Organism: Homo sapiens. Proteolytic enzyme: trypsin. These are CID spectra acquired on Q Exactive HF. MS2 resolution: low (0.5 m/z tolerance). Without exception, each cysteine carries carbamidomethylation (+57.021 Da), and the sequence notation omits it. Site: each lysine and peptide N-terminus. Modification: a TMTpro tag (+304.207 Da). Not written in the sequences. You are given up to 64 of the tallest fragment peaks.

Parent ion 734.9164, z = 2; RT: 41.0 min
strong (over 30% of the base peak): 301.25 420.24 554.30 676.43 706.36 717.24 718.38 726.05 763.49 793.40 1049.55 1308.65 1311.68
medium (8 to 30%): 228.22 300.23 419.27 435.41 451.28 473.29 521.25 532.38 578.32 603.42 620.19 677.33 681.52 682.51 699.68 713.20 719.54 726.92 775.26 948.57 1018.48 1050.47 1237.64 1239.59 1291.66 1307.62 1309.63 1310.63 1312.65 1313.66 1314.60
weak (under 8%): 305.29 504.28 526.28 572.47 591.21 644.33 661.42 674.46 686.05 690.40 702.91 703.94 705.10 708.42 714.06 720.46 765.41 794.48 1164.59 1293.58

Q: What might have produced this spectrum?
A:
- DTGQSPQK [99%]

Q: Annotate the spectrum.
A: b1 at 420.24, y1 at 451.28, b2-NH3 at 504.28, b2 at 521.25, b3 at 578.32, y3 at 676.43, y3 M+1 at 677.33, b4 at 706.36, prec-H2O 2+ at 726.05, y4 at 763.49, a5 at 765.41, b5 at 793.40, b5 M+1 at 794.48, y6 at 948.57, b7 at 1018.48, y7 at 1049.55, y7 M+1 at 1050.47

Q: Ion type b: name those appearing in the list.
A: b1, b2, b3, b4, b5 and b7.

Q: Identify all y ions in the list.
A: y1, y3, y4, y6 and y7.

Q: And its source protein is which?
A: Signal-induced proliferation-associated 1-like protein 3 (SIPA1L3, O60292), residues 1530 to 1537.